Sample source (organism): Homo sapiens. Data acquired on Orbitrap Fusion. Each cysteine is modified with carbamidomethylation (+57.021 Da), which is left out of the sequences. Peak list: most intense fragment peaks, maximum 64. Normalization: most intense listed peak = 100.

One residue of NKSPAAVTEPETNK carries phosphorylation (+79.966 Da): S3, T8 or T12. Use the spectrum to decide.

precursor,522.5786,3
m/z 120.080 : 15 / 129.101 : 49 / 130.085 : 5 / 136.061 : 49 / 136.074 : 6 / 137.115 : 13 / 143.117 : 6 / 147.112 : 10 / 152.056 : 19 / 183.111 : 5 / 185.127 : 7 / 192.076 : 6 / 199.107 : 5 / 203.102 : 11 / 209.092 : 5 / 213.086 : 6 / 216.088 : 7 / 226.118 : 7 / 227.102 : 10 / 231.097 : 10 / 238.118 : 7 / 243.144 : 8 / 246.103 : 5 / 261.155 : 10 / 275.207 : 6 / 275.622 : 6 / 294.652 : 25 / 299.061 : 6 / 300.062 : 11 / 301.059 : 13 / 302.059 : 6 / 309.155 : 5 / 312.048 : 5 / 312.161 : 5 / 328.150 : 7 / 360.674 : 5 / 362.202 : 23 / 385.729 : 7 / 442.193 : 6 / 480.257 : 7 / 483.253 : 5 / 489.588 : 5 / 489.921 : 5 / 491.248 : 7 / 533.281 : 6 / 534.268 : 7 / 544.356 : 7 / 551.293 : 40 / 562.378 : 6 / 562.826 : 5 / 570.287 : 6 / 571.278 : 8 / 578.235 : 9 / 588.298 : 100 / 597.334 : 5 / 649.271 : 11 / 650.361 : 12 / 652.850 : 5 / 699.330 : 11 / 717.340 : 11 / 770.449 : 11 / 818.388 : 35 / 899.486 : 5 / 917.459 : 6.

The modification must be on S3, not on T8, to fit b5 at 578.235, b6 at 649.271 and y7 at 818.388. Compatible with y5^2+ at 294.652, y5 at 588.298 and y7 at 818.388: S3. Not compatible: T12. NKS(ph)PAAVTEPETNK, modified at S3.

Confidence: 99%
Peak labels:
129.101: y1-H2O
130.085: y1-NH3
147.112: y1
199.107: int(EP-CO)
203.102: int(TE-CO)
209.092: int(EP-H2O)
213.086: int(TE-H2O)
226.118: b2-NH3
227.102: int(EP)
231.097: int(TE)
243.144: b2
261.155: y2
294.652: y5^2+
312.161: b3-H3PO4
328.150: int(TEP)
362.202: y3
442.193: int(PETN)
480.257: b5-H3PO4
489.921: p-H3PO4^3+
491.248: y4
551.293: b6-H3PO4
570.287: y5-H2O
571.278: y5-NH3
578.235: b5
588.298: y5
649.271: b6
650.361: b7-H3PO4
699.330: y6-H2O
717.340: y6
818.388: y7
917.459: y8